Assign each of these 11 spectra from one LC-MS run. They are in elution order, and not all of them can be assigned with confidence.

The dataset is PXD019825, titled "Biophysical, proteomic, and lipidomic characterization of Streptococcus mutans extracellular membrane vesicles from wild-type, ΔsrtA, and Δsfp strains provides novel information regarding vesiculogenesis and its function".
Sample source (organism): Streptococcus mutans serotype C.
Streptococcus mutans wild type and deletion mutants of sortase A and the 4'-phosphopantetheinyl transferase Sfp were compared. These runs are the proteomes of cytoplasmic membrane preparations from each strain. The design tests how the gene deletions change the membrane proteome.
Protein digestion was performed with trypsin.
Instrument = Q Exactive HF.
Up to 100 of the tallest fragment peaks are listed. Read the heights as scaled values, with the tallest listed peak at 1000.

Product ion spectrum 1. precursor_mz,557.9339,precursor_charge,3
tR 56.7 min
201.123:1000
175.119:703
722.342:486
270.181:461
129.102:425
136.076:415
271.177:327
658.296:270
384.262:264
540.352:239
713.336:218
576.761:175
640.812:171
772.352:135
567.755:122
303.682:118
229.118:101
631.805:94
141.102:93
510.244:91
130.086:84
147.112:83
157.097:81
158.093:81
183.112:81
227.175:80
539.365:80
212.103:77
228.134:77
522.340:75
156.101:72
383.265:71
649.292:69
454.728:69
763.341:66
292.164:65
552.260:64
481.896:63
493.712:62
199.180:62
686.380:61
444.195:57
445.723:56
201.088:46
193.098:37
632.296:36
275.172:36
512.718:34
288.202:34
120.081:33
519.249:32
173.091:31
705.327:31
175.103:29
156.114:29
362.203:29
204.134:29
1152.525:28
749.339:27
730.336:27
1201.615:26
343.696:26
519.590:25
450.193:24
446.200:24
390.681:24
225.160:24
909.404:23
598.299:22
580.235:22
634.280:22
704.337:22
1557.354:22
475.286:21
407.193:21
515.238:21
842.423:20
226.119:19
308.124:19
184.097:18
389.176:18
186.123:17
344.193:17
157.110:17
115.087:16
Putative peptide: DIYKDEIAPNLSAGK plus a calcium ion in place of two protons (+37.947 Da), site not determined (confidence 90%)
Peak identities: 147.11 (y1+ +K) | 204.13 (y2+ +G) | 275.17 (y3+ +A) | 362.20 (y4+ +S) | 475.29 (y5+ +L) | 686.38 (y7+ +PN) | 343.70 (y7++) | 519.25 (y10++ +E[+37.9469]IA) | 1152.53 (y11+ +D) | 576.76 (y11++) | 640.81 (y12++ +K) | 722.34 (y13++ +Y) | 481.90 (y13+++) | 519.59 (y14+++ +I) | 229.12 (b2+ +DI) | 493.71 (b8++) | 763.34 (b14++) | 129.10 (y1-H2O+) | 130.09 (y1-NH3+) | 186.12 (y2-H2O+) | 344.19 (y4-H2O+) | 173.09 (y4-NH3++) | 510.24 (y10-H2O++) | 567.76 (y11-H2O++) | 631.81 (y12-H2O++) | 632.30 (y12-NH3++) | 713.34 (y13-H2O++) | 201.12 (a2+) | 552.26 (precursor-NH3+++) | 212.10 (int. PN) | 228.13 (int. NL) | 292.16 (int. YK) | 407.19 (int. YKD) | 136.08 (immonium Y)

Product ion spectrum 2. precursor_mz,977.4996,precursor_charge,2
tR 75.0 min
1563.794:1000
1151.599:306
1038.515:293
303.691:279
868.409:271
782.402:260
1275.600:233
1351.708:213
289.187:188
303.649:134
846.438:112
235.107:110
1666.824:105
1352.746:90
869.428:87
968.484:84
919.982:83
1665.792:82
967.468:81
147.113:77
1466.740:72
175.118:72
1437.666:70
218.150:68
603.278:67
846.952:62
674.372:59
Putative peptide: DFKPDTVIAVGGGSALDAAK and a sodium ion in place of a proton (+21.982 Da), position not fixed by the fragments (confidence 90%)
Peak identities: 147.11 (y1+ +K) | 218.15 (y2+ +A) | 289.19 (y3+ +A) | 868.41 (y10+) | 967.47 (y11+ +V) | 1038.52 (y12+ +A) | 1151.60 (y13+ +I) | 1351.71 (y15+ +TV) | 1466.74 (y16+ +D) | 1563.79 (y17+ +P) | 782.40 (y17++) | 846.44 (y18++ +K) | 919.98 (y19++ +F) | 603.28 (b5+) | 1665.79 (b17+) | 235.11 (a2+) | 968.48 (precursor-H2O++)

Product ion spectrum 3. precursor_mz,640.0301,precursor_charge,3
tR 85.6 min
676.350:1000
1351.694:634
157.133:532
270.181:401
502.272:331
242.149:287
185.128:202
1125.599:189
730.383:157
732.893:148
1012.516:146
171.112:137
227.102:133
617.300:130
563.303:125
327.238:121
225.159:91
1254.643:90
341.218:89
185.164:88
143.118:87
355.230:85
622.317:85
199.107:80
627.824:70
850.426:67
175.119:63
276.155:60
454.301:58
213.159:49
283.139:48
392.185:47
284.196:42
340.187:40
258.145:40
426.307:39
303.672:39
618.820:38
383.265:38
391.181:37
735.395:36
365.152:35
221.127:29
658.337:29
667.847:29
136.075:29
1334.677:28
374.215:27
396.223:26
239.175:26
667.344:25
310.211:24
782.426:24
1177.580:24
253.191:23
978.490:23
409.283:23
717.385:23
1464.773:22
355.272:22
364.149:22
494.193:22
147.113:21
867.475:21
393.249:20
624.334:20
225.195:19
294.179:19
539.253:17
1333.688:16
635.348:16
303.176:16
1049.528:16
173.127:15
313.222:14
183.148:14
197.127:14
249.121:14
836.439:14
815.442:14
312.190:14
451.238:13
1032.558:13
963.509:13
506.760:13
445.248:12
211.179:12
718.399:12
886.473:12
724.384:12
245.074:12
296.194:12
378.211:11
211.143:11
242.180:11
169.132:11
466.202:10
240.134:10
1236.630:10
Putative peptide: AIGLVIPELN[-17.0265]GKLDGAAQR (confidence 75%)
Peak identities: 175.12 (y1+ +R) | 303.18 (y2+ +Q) | 374.22 (y3+ +A) | 445.25 (y4+ +A) | 502.27 (y5+ +G) | 617.30 (y6+ +D) | 730.38 (y7+ +L) | 1012.52 (y10+ +N[-17.0265]GK) | 506.76 (y10++) | 1125.60 (y11+ +L) | 563.30 (y11++) | 1254.64 (y12+ +E) | 627.82 (y12++) | 1351.69 (y13+ +P) | 676.35 (y13++) | 1464.77 (y14+ +I) | 732.89 (y14++) | 782.43 (y15++ +V) | 867.48 (y17++ +GL) | 185.13 (b2+ +AI) | 242.15 (b3+ +G) | 355.23 (b4+ +L) | 454.30 (b5+ +V) | 1236.63 (y12-H2O+) | 618.82 (y12-H2O++) | 1333.69 (y13-H2O+) | 1334.68 (y13-NH3+) | 667.34 (y13-H2O++) | 724.38 (y14-NH3++) | 157.13 (a2+) | 327.24 (a4+) | 426.31 (a5+) | 143.12 (int. IG-CO) | 171.11 (int. IG) | 183.15 (int. IP-CO) | 185.16 (int. LV-CO) | 199.11 (int. PE-CO) | 211.14 (int. IP) | 213.16 (int. LV) | 227.10 (int. PE) | 270.18 (int. GLV) | 283.14 (int. N[-17.0265]GK) | 284.20 (int. IGL) | 310.21 (int. VIP) | 340.19 (int. IPE) | 383.27 (int. IGLV) | 396.22 (int. LN[-17.0265]GK) | 622.32 (int. PELN[-17.0265]GK) | 667.85 (y13-H2O++ M+1)

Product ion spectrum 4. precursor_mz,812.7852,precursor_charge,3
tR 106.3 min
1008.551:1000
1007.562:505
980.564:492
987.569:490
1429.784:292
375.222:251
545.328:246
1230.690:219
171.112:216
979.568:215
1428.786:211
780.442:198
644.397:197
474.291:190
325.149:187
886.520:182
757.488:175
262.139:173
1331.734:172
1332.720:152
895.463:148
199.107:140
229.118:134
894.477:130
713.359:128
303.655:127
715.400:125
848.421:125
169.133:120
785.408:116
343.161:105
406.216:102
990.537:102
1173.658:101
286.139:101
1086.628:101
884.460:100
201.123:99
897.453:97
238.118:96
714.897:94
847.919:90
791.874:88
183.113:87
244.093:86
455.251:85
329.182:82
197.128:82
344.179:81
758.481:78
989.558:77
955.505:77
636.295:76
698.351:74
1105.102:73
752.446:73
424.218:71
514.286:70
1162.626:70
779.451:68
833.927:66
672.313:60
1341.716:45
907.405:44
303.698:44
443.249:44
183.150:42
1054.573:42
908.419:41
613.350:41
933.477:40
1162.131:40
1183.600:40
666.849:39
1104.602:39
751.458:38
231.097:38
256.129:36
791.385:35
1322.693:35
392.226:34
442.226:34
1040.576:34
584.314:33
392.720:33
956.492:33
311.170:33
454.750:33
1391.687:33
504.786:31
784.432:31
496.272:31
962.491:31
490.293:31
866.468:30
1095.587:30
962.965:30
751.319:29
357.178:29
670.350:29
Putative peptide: LDGAAQRVPVPTGSVTELVAVLDK at M+1 (confidence 55%); LDGAAQ[+0.9840]RVPVPTGSVTELVAVLDK (confidence 30%)
Either deamidation, or the instrument picked a heavier isotope.
Peak identities, assuming the first: 262.14 (y2+ +DK) | 375.22 (y3+ +L) | 474.29 (y4+ +V) | 545.33 (y5+ +A) | 644.40 (y6+ +V) | 757.49 (y7+ +L) | 886.52 (y8+ +E) | 987.57 (y9+ +T) | 1086.63 (y10+ +V) | 1173.66 (y11+ +S) | 1230.69 (y12+ +G) | 1331.73 (y13+ +T) | 1428.79 (y14+ +P) | 714.90 (y14++) | 229.12 (b2+ +LD) | 286.14 (b3+ +G) | 357.18 (b4+ +A) | 454.75 (b9++) | 1007.56 (b10+ +V) | 1104.60 (b11+ +P) | 989.56 (b10-H2O+) | 990.54 (b10-NH3+) | 666.85 (b14-NH3++) | 201.12 (a2+) | 329.18 (a4+) | 979.57 (a10+) | 238.12 (int. PTG-H2O) | 244.09 (int. DGA) | 256.13 (int. PTG) | 343.16 (int. PTGS) | 344.18 (int. TEL) | 442.23 (int. PTGSV) | 443.25 (int. VTEL) | 455.25 (b9++ M+1) | 715.40 (y14++ M+1) | 980.56 (a10+ M+1) | 1429.78 (y14+ M+1)

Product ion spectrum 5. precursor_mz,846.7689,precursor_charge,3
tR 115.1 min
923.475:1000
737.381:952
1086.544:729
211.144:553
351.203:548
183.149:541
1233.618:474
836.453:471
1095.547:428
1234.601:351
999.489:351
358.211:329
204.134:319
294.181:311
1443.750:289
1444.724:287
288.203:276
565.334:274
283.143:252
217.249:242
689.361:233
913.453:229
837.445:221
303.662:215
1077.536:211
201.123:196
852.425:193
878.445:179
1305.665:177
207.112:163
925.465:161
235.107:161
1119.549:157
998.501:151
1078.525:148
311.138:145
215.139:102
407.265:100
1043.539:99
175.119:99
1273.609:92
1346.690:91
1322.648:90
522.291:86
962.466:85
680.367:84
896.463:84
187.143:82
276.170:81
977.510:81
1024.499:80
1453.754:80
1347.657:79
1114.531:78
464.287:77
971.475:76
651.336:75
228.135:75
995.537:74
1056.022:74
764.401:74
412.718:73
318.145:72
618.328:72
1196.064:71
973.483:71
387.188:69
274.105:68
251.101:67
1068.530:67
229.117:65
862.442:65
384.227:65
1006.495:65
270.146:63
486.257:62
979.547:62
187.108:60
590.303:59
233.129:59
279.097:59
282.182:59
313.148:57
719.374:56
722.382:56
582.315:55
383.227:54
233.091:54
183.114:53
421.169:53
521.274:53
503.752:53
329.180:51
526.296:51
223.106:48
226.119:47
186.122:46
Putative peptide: FKQVN[+0.9840]AYATAPLFYSVGDTLFGK (confidence 70%); FKQ[+0.9840]VNAYATAPLFYSVGDTLFGK (confidence 25%)
Too few site-determining ions to place the modification firmly.
Peak identities, assuming the first: 204.13 (y2+ +GK) | 351.20 (y3+ +F) | 464.29 (y4+ +L) | 565.33 (y5+ +T) | 680.37 (y6+ +D) | 737.38 (y7+ +G) | 836.45 (y8+ +V) | 1086.54 (y10+ +YS) | 1233.62 (y11+ +F) | 1346.69 (y12+ +L) | 1443.75 (y13+ +P) | 722.38 (y13++) | 925.47 (y17++) | 276.17 (b2+ +FK) | 618.33 (b5+ +QVN[+0.9840]) | 689.36 (b6+ +A) | 852.43 (b7+ +Y) | 1024.50 (b9+ +AT) | 1095.55 (b10+ +A) | 186.12 (y2-H2O+) | 187.11 (y2-NH3+) | 719.37 (y7-H2O+) | 1068.53 (y10-H2O+) | 1006.50 (b9-H2O+) | 503.75 (b9-H2O++) | 1077.54 (b10-H2O+) | 1078.53 (b10-NH3+) | 183.15 (int. PL-CO) | 187.14 (int. TL-CO) | 207.11 (int. AY-CO) | 211.14 (int. PL) | 215.14 (int. TL) | 223.11 (int. YS-CO) | 228.14 (int. QV) | 233.09 (int. YS-H2O) | 235.11 (int. AY) | 251.10 (int. YS) | 270.15 (int. TAP) | 274.11 (int. GDT) | 282.18 (int. APL) | 283.14 (int. FY-CO) | 311.14 (int. FY) | 358.21 (int. PLF) | 383.23 (int. TAPL) | 387.19 (int. GDTL) | 421.17 (int. N[+0.9840]AYA) | 521.27 (int. PLFY)

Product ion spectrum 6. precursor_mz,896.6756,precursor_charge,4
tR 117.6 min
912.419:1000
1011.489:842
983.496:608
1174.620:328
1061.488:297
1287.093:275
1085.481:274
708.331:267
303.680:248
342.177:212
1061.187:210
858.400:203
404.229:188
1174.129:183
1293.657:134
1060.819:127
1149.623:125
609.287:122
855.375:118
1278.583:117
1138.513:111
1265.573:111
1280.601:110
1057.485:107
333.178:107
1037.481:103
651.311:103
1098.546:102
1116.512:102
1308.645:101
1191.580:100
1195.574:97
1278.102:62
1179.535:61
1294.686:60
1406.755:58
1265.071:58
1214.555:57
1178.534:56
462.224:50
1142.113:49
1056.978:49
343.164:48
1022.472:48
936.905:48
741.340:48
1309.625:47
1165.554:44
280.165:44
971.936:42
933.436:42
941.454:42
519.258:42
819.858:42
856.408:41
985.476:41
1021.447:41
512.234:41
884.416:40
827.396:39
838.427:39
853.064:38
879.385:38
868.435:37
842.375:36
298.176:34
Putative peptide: RTYTEGFGVPSLYAVYQNPTGNAENIALDWAK, carrying a calcium ion in place of two protons (+37.947 Da) at an undetermined site (confidence 40%)
Peak identities: 404.23 (y3+ +WAK) | 971.94 (y17++) | 1056.98 (y19++ +AV) | 1138.51 (y20++ +Y) | 1287.09 (y23++ +PSL) | 651.31 (b5+) | 708.33 (b6+ +G) | 912.42 (b8+ +FG) | 1011.49 (b9+ +V) | 1195.57 (b11+ +PS) | 1308.65 (b12+ +L) | 1278.10 (y23-H2O++) | 1278.58 (y23-NH3++) | 1178.53 (b11-NH3+) | 983.50 (a9+) | 280.17 (int. PSL-H2O) | 298.18 (int. PSL) | 1057.49 (y19++ M+1) | 1179.54 (b11-NH3+ M+1)

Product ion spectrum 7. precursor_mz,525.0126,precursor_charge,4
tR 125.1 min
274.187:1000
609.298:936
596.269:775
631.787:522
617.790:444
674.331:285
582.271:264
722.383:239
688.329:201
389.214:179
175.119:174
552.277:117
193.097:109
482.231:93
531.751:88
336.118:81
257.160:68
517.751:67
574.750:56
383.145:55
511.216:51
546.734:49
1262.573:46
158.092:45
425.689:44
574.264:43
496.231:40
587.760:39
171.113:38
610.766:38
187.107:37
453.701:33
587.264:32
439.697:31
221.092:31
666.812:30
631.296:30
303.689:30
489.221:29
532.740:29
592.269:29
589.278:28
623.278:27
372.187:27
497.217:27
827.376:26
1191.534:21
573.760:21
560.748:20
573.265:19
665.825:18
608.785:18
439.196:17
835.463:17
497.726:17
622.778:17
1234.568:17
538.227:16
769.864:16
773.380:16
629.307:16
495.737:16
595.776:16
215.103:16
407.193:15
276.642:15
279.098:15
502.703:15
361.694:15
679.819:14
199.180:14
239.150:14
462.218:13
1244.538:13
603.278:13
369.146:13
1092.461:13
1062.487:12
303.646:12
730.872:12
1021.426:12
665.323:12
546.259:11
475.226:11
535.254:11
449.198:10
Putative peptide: AVDNVNNIIAEALIGYDVR with a calcium ion in place of two protons (+37.947 Da) (unlocalised) (confidence 90%)
Peak identities: 175.12 (y1+ +R) | 274.19 (y2+ +V) | 389.21 (y3+ +D) | 552.28 (y4+ +Y) | 276.64 (y4++) | 609.30 (y5+ +G) | 722.38 (y6+ +I) | 361.69 (y6++) | 835.46 (y7+ +L) | 629.31 (y11++) | 171.11 (b2+ +AV) | 1191.53 (b11+) | 1262.57 (b12+ +A) | 158.09 (y1-NH3+) | 257.16 (y2-NH3+) | 372.19 (y3-NH3+) | 535.25 (y4-NH3+) | 592.27 (y5-NH3+) | 596.27 (b6-NH3+) | 1234.57 (a12+) | 187.11 (int. VD-CO) | 193.10 (int. GY-CO) | 215.10 (int. VD) | 221.09 (int. GY) | 279.10 (int. YD) | 336.12 (int. GYD)

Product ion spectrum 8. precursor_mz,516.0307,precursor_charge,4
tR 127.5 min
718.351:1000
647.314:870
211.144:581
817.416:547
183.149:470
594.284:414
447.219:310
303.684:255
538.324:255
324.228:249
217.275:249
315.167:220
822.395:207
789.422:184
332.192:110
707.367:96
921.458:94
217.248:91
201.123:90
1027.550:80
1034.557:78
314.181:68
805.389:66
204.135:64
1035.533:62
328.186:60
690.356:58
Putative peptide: VRD[+14.0157]FDAVPLLVDIFDQGK (confidence 35%); VRDFD[+14.0157]AVPLLVDIFDQGK (confidence 35%); VR[+14.0157]DFDAVPLLVDIFDQGK (confidence 15%)
Too few site-determining ions to place the modification firmly.
Peak identities, assuming the first: 204.14 (y2+ +GK) | 332.19 (y3+ +Q) | 447.22 (y4+ +D) | 594.28 (y5+ +F) | 707.37 (y6+ +I) | 822.40 (y7+ +D) | 921.46 (y8+ +V) | 1034.56 (y9+ +L) | 647.31 (b5+) | 718.35 (b6+ +A) | 817.42 (b7+ +V) | 1027.55 (b9+ +PL) | 314.18 (y3-H2O+) | 315.17 (y3-NH3+) | 690.36 (a6+) | 789.42 (a7+) | 183.15 (int. PL-CO) | 211.14 (int. PL) | 324.23 (int. PLL) | 328.19 (int. LVD) | 538.32 (int. PLLVD)

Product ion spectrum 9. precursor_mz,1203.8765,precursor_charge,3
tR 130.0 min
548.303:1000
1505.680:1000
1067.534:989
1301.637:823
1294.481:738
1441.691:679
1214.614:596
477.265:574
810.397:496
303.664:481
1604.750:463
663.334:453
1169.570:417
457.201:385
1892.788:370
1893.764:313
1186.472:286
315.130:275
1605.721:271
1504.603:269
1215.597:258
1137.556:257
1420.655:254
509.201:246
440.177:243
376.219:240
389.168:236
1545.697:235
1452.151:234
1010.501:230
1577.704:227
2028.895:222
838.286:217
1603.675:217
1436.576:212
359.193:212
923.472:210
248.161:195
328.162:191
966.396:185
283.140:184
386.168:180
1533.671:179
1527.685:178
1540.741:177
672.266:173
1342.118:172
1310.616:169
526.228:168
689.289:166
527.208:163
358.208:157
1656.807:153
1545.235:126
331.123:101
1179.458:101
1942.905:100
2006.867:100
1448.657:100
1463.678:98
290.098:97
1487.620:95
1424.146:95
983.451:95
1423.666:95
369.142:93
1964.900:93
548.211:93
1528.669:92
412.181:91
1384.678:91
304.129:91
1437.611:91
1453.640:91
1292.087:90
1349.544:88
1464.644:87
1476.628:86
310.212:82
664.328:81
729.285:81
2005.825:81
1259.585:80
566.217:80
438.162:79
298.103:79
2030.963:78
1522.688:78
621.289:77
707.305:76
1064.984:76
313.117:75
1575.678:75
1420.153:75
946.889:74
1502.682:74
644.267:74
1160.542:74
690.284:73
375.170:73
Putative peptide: AAANESYGYTEDPIVSSDIVGM[+15.9949]SFGSLFDATQTK with a sodium ion in place of a proton (+21.982 Da); the site is not settled (confidence 90%)
Peak identities: 248.16 (y2+ +TK) | 376.22 (y3+ +Q) | 477.27 (y4+ +T) | 548.30 (y5+ +A) | 663.33 (y6+ +D) | 810.40 (y7+ +F) | 923.47 (y8+ +L) | 1010.50 (y9+ +S) | 1067.53 (y10+ +G) | 1214.61 (y11+ +F) | 1301.64 (y12+ +S) | 1448.66 (y13+ +M[+15.9949]) | 1505.68 (y14+ +G) | 1604.75 (y15+ +V) | 1342.12 (y25++) | 1423.67 (y26++ +Y) | 1452.15 (y27++ +G) | 1533.67 (y28++ +Y) | 328.16 (b4+) | 457.20 (b5+ +E) | 707.31 (b7+ +SY) | 1179.46 (b11+) | 1294.48 (b12+ +D) | 1504.60 (b14+ +PI) | 1603.68 (b15+ +V) | 1892.79 (b18+ +SSD) | 2005.83 (b19+ +I) | 358.21 (y3-H2O+) | 359.19 (y3-NH3+) | 1384.68 (y13-CH4SO+) | 1441.69 (y14-CH4SO+) | 440.18 (b5-NH3+) | 526.23 (b6-H2O+) | 527.21 (b6-NH3+) | 689.29 (b7-H2O+) | 690.28 (b7-NH3+) | 1487.62 (b14-NH3+) | 1476.63 (a14+) | 290.10 (int. SSD) | 304.13 (int. VGM[+15.9949]) | 310.21 (int. PIV) | 315.13 (int. ANE) | 331.12 (int. NES) | 386.17 (int. AANE) | 389.17 (int. VSSD)

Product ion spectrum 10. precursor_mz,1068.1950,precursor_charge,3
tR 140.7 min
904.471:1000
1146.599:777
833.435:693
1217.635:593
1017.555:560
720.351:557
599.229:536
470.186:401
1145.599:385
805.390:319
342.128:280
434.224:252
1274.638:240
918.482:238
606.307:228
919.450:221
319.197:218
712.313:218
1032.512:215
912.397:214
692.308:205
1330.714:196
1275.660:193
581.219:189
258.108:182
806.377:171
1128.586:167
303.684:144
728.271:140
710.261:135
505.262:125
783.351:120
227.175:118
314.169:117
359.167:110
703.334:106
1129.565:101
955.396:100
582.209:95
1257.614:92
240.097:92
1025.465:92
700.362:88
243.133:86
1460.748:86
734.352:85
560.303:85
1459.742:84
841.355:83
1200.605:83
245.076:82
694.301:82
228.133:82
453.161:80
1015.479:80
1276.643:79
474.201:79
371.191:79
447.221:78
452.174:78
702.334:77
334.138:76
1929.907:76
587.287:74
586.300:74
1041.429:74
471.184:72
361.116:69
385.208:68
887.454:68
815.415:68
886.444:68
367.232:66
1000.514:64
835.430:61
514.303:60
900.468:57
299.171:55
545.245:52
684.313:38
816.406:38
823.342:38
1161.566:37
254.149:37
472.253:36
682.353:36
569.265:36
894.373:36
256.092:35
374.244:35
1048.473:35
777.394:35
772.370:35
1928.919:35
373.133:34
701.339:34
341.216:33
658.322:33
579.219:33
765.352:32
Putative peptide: LIFADC[+71.0371]AINIEPDEQELAEIAINTADTAK (confidence 90%)
Peak identities: 319.20 (y3+ +TAK) | 434.22 (y4+ +D) | 505.26 (y5+ +A) | 606.31 (y6+ +T) | 720.35 (y7+ +N) | 833.44 (y8+ +I) | 904.47 (y9+ +A) | 1017.56 (y10+ +I) | 1146.60 (y11+ +E) | 1217.64 (y12+ +A) | 1330.71 (y13+ +L) | 227.18 (b2+ +LI) | 374.24 (b3+ +F) | 560.30 (b5+ +AD) | 734.35 (b6+ +C[+71.0371]) | 805.39 (b7+ +A) | 918.48 (b8+ +I) | 1032.51 (b9+ +N) | 1145.60 (b10+ +I) | 1274.64 (b11+ +E) | 702.33 (y7-H2O+) | 815.42 (y8-H2O+) | 816.41 (y8-NH3+) | 1129.57 (y11-NH3+) | 1200.61 (y12-NH3+) | 900.47 (b8-H2O+) | 1015.48 (b9-NH3+) | 1257.61 (b11-NH3+) | 777.39 (a7+) | 228.13 (int. IN) | 240.10 (int. EQ-H2O) | 243.13 (int. IE) | 245.08 (int. DE) | 258.11 (int. EQ) | 299.17 (int. AIN) | 314.17 (int. ELA) | 334.14 (int. FAD) | 341.22 (int. INI) | 342.13 (int. EPD) | 361.12 (int. ADC[+71.0371]) | 371.19 (int. QEL) | 373.13 (int. DEQ) | 385.21 (int. AEIA) | 447.22 (int. IFAD) | 470.19 (int. PDEQ) | 474.20 (int. DC[+71.0371]AI) | 599.23 (int. PDEQE) | 712.31 (int. PDEQEL)

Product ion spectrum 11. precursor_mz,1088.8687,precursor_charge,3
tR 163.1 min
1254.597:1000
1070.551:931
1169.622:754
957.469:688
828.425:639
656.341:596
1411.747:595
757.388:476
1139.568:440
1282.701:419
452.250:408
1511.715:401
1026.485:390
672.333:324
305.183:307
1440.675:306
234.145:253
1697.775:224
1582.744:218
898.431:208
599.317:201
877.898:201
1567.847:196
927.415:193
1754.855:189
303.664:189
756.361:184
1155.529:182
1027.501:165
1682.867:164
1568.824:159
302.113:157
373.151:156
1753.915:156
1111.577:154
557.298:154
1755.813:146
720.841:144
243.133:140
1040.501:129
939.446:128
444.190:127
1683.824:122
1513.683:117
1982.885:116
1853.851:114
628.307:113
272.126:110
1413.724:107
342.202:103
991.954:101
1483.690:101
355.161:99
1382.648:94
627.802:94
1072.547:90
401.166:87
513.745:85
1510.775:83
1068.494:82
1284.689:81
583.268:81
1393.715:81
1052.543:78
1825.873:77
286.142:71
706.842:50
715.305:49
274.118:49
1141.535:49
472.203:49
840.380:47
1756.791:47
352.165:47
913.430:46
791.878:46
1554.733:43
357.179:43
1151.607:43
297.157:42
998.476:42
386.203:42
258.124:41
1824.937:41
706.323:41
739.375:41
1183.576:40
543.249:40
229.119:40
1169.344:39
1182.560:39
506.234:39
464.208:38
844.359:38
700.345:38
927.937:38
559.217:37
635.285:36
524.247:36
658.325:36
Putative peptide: VSAE[+14.0157]RDPEQIDWAADGVEIVLEATGFFASK (confidence 60%); VSAER[+14.0157]DPEQIDWAADGVEIVLEATGFFASK (confidence 15%); VSAERD[+14.0157]PEQIDWAADGVEIVLEATGFFASK (confidence 10%)
Too few site-determining ions to place the modification firmly.
Peak identities, assuming the first: 234.15 (y2+ +SK) | 305.18 (y3+ +A) | 452.25 (y4+ +F) | 599.32 (y5+ +F) | 656.34 (y6+ +G) | 757.39 (y7+ +T) | 828.43 (y8+ +A) | 957.47 (y9+ +E) | 1070.55 (y10+ +L) | 1169.62 (y11+ +V) | 1282.70 (y12+ +I) | 1411.75 (y13+ +E) | 1567.85 (y15+ +GV) | 1682.87 (y16+ +D) | 1753.92 (y17+ +A) | 1824.94 (y18+ +A) | 557.30 (b5+) | 672.33 (b6+ +D) | 898.43 (b8+ +PE) | 1026.49 (b9+ +Q) | 513.75 (b9++) | 1139.57 (b10+ +I) | 1254.60 (b11+ +D) | 627.80 (b11++) | 1440.68 (b12+ +W) | 720.84 (b12++) | 1511.72 (b13+ +A) | 756.36 (b13++) | 1582.74 (b14+ +A) | 791.88 (b14++) | 1697.78 (b15+ +D) | 877.90 (b16++ +G) | 1853.85 (b17+ +V) | 991.95 (b18++ +E) | 739.38 (y7-H2O+) | 1052.54 (y10-H2O+) | 1151.61 (y11-H2O+) | 840.38 (b15-H2O++) | 1111.58 (a10+) | 1825.87 (a17+) | 229.12 (int. ID) | 243.13 (int. EI) | 258.12 (int. WA) | 272.13 (int. DGV) | 274.12 (int. DW-CO) | 286.14 (int. GVE) | 302.11 (int. DW) | 342.20 (int. VEI) | 352.17 (int. GFF) | 355.16 (int. PEQ) | 357.18 (int. QID) | 373.15 (int. DWA) | 401.17 (int. DGVE) | 444.19 (int. DWAA) | 583.27 (int. PEQID) | 628.31 (b11++ M+1)